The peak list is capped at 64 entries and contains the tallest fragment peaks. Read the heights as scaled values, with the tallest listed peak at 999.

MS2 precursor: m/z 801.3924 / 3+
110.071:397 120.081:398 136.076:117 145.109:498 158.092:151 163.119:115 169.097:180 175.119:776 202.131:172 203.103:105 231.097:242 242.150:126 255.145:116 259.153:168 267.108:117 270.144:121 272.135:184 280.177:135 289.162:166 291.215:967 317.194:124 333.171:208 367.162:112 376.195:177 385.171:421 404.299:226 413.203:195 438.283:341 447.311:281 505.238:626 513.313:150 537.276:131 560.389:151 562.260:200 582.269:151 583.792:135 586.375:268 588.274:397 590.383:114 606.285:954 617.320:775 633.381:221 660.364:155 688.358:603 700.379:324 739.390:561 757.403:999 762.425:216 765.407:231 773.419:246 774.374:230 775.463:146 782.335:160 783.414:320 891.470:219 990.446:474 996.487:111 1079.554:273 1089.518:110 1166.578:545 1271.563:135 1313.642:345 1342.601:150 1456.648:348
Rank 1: [iTRAQ4plex]-GSSETPATDVFSSTEEGEK[iTRAQ4plex]R
Estimated probability: 99%
Mods: an iTRAQ 4-plex tag on the N-terminus and an iTRAQ 4-plex tag on K19; Formula: C94[13C]6H160N26[15N]2O40; Theoretical neutral mass: 2401.1489 Da; Mass error: +2.7 ppm; Intensity explained: 42%; Backbone bonds with an ion: 14 of 19; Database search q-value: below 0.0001; From protein: 26S proteasome non-ATPase regulatory subunit 12 (Psmd12, Q9D8W5); Protein's organism: Mus musculus; Order not shown by the fragments: P6-A7, T8-D9, S13-T14, G17-K19
Peak assignments: y_1 = 175.119, y_4 = 633.381, y_4 2+ = 317.194, y_5 = 762.425, y_6 = 891.470, y_8 = 1079.554, y_9 = 1166.578, y_9 2+ = 583.792, y_10 = 1313.642, b_1 = 202.131, b_2 = 289.162, b_3 = 376.195, b_4 = 505.238, b_5 = 606.285, b_7 = 774.374, b_9 = 990.446, b_10 = 1089.518, y_1-NH3 = 158.092, b_5-H2O = 588.274, internal-TPA = 270.144, internal-PATD = 385.171, Imm-F = 120.081, whole tag = 145.109

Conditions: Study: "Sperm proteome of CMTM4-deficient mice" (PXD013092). Species of origin: Mus musculus. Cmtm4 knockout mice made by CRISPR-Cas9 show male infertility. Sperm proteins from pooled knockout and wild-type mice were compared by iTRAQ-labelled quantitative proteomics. The sample: material: sperm; itraq mix: Cmtm4 knockout and wild type. The peptides result from digestion with trypsin. The peptides were measured on Q Exactive.